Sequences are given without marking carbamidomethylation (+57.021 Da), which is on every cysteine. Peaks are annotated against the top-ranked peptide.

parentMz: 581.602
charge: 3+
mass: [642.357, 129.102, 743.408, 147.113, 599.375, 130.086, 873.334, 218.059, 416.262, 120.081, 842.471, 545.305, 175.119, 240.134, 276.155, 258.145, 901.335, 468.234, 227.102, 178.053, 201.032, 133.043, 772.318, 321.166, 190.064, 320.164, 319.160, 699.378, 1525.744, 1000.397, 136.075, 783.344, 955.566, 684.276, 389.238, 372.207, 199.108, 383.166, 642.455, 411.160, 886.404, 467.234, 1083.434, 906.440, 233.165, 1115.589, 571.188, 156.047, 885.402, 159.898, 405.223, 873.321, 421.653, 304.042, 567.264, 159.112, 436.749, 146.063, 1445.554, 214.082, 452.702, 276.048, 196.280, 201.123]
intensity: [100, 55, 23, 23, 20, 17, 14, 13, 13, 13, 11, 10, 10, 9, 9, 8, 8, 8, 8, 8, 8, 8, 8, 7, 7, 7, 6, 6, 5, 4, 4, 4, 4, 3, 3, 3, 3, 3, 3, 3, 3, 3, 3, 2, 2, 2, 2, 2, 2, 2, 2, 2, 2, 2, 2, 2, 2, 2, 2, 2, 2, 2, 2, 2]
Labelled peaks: 642.357 is y5, 743.408 is y6, 873.334 is a8, 218.059 is b2, 416.262 is y3, 842.471 is y7, 545.305 is y4, 175.119 is y1, 901.335 is b8, 227.102 is int PE, 133.043 is imm(C(cam)), 190.064 is a2, 1525.744 is y13, 1000.397 is b9, 955.566 is y8, 372.207 is y6++, 199.108 is int TP, 411.160 is int SEGH, 1083.434 is b10-H2O, 1115.589 is y9, 201.123 is int VT
Top candidate: GCSEGHCLVTPEIQR
Estimated confidence: 0.99
Calculated monoisotopic mass: 1741.7876 Da; Explained intensity: 48%; Backbone bonds with an ion: 9 of 14; Species: Homo sapiens; Neutral mass: 1741.784 Da

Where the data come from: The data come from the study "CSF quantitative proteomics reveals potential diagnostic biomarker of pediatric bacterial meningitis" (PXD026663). The material is from Homo sapiens. Experimental condition: material: cerebrospinal fluid. Digestion was done with trypsin. Mass spectrometer: Q Exactive. Fragments with a clear isotope pattern were recalculated as singly charged ions.